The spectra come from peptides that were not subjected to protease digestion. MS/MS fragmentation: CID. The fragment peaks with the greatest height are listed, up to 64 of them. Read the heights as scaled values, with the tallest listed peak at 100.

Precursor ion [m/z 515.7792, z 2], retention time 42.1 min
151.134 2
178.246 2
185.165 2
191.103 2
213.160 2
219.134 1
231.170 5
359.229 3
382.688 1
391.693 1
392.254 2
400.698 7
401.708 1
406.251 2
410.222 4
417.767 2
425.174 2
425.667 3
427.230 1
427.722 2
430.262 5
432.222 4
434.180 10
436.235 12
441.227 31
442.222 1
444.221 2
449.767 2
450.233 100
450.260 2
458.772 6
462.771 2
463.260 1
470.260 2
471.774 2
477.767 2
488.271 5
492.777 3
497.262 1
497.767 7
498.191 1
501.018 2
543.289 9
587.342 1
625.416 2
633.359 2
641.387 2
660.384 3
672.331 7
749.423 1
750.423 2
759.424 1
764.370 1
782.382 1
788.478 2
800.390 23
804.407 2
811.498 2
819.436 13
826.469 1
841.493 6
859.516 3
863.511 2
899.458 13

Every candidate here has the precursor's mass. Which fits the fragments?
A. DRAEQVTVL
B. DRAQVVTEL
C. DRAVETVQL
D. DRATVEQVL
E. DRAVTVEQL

DRATVEQVL, listed as D. Series b and y, matched ions: 6 for A, 3 for B, 5 for C, 12 for D and 5 for E.

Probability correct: 0.99
Labelled peaks:
231.170	y2
359.229	y3
488.271	y4
587.342	y5
759.424	y7
444.221	b4
543.289	b5
672.331	b6
800.390	b7
400.698	b7++
899.458	b8
450.233	b8++
213.160	y2-H2O
470.260	y4-H2O
782.382	b7-H2O
391.693	b7-H2O++
441.227	b8-H2O++
Apparently also in the isolation window: GLAKRVWSL (2+), giving y2 219.134, b6 625.416, y5 660.384, y6 788.478, b7 811.498, y7 859.516